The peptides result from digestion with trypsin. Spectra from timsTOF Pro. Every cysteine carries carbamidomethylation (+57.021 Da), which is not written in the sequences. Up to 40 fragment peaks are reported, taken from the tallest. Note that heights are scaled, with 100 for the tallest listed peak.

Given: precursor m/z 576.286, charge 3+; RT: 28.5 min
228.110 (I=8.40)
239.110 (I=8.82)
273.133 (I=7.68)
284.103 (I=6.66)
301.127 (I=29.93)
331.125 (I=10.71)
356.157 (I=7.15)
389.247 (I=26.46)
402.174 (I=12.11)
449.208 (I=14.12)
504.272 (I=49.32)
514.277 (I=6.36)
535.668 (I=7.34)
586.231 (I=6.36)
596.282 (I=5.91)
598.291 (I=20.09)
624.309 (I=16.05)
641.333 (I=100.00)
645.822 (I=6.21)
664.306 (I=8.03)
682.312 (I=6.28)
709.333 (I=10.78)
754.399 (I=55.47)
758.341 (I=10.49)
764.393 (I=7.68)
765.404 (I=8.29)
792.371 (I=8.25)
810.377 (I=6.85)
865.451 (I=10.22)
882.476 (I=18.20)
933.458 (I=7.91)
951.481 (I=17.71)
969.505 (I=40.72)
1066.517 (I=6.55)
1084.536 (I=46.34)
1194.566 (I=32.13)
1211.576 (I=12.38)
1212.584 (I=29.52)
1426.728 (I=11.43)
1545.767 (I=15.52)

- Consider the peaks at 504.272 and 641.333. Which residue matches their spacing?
  Between the peaks lies a gap of 137.061, matching histidine (H), for which the residue mass is 137.059.

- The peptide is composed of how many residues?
  14 residues long.

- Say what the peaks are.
  273.133: a_2, 301.127: b_2, 331.125: internal QDS, 389.247: y_3, 402.174: b_3, 504.272: y_4, 598.291: y_10-NH3^2, 624.309: y_5-NH3, 641.333: y_5, 758.341: b_6, 865.451: y_7-NH3, 882.476: y_7, 969.505: y_8, 1066.517: y_9-H2O, 1084.536: y_9, 1194.566: y_10-H2O, 1212.584: y_10, 1426.728: y_12, 1545.767: y_13-H2O

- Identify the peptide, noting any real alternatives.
  YHTLQDSQLHDTLR (prob. 0.99)

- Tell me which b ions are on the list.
  b2, b3 and b6.

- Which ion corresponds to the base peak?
  That peak, m/z 641.333, is y_5: the last 5 residues (HDTLR), charge 1+.

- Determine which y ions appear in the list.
  y3, y4, y5, y7, y8, y9, y10 and y12.

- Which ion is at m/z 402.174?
  m/z 402.174 is labelled b_3, which refers to the first 3 residues (YHT), charge 1+.